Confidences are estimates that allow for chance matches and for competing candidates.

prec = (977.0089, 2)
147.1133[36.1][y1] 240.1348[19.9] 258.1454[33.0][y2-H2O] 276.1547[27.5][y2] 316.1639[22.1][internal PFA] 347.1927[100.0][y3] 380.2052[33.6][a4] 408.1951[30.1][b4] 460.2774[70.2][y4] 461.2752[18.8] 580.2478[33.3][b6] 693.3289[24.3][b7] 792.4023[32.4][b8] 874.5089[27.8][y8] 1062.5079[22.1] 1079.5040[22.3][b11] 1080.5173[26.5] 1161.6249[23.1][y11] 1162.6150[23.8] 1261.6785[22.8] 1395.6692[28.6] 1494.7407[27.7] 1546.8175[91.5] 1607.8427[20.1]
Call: AAQHGDLVEGTPFAVIAEK - very strong, 99%
PTMs: none; Formula: C87H137N23O28; Mass error: +1.5 ppm; Measured neutral mass: 1952.003 Da

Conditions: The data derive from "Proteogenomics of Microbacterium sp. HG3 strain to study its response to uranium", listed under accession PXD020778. The sample comes from Microbacterium sp. The proteins had been digested by trypsin. The instrument was Q Exactive HF.